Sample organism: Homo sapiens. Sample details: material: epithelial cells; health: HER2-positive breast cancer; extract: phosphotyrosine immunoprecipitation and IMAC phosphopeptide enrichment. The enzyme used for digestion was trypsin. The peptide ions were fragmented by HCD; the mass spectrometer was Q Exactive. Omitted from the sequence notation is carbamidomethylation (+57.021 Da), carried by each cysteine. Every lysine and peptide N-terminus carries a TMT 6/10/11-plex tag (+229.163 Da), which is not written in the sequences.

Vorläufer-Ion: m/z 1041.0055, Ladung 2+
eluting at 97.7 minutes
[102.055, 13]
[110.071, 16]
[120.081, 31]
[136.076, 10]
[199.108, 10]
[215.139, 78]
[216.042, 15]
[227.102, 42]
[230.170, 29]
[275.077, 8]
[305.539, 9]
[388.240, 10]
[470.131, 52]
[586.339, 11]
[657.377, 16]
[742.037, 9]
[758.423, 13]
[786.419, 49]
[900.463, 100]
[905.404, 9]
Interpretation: GTPTAENPEY(ph)LGLDVPV - very likely, 90%
Modifications: phosphorylation on Y10; Molecular formula: C87[13C]4H143N19[15N]O33P; Monoisotopic mass: 2079.9969 Da; Intensity explained: 84%; From protein: Receptor tyrosine-protein kinase erbB-2 (ERBB2, P04626); Protein positions: 1239-1255; Neutral mass: 2079.996 Da; Residues whose order the peaks leave open: G1-T2, P3-T4, P8-V15, P16-V17
What each peak is:
* 215.139 = y2 +PV
* 388.240 = b2 +GT
* 586.339 = b4 +PT
* 657.377 = b5 +A
* 786.419 = b6 +E
* 900.463 = b7 +N
* 758.423 = a6
* 199.108 = int. TP
* 227.102 = int. PE
* 470.131 = int. PEY(ph)
* 102.055 = Imm-E
* 136.076 = Imm-Y
* 216.042 = Imm-Y(ph)
* 230.170 = tag ion